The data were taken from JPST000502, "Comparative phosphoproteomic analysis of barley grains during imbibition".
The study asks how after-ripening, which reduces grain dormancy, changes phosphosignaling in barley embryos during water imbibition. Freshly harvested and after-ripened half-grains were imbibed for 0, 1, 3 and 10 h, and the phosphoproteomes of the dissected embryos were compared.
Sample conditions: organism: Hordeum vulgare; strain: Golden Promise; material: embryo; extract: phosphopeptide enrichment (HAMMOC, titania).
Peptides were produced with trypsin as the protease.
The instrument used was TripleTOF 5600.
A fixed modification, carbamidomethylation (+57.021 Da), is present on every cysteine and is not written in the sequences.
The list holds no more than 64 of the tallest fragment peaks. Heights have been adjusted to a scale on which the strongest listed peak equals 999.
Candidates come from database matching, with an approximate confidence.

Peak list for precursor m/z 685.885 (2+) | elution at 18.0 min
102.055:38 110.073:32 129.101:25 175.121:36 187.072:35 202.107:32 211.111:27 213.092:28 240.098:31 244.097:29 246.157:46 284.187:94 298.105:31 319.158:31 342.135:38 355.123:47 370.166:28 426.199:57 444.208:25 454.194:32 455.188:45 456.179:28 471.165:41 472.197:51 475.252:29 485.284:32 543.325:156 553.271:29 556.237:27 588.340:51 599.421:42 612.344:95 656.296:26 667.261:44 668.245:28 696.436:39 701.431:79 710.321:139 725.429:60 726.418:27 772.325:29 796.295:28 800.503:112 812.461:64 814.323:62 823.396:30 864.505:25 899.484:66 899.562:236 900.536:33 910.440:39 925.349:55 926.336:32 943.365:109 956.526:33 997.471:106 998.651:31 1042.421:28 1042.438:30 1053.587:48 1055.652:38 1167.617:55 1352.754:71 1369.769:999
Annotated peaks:
  319.158 y3+
  588.340 y5+
  701.431 y6+
  800.503 y7+
  899.562 y8+
  998.651 y9+
  1055.652 y10+
  187.072 b2+
  472.197 b5+
  1167.617 b11+
  129.101 y1-H2O+
  298.105 b3-H2O+
  355.123 b4-H2O+
  454.194 b5-H2O+
  553.271 b6-H2O+
  102.055 a1+
  444.208 a5+
Best candidate: EGEGVVVLLRN[+0.9840]GK
Reliability: 65%